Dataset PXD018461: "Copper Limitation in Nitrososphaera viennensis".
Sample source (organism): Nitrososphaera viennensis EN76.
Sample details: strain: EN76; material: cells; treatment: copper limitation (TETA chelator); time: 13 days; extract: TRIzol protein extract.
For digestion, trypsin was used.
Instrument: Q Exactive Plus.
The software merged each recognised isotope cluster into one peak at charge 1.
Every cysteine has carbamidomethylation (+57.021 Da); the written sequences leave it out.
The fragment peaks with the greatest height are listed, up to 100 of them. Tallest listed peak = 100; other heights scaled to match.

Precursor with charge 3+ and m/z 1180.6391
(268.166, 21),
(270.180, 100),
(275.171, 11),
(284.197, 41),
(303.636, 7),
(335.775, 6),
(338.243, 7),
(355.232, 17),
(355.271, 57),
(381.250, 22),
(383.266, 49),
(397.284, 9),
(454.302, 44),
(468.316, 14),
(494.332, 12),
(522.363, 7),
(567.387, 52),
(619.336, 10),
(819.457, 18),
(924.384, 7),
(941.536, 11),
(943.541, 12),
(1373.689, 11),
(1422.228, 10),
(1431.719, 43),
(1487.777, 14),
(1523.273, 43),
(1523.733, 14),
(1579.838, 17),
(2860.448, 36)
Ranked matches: {"VIGILAIDTQEAGLGILTGDRWEAIDSLTSGVAGK": "60%"}
Observed mass: 3538.895 Da
Assignments: 270.18 [b3] | 355.27 [a4] | 567.39 [b6] | 383.27 [b4] | 284.20 [IGI internal] | 2860.45 [y28] | 819.46 [y9] | 355.23 [GILA internal] | 275.17 [y3] | 1422.23 [y28-NH3^2] | 619.34 [y7]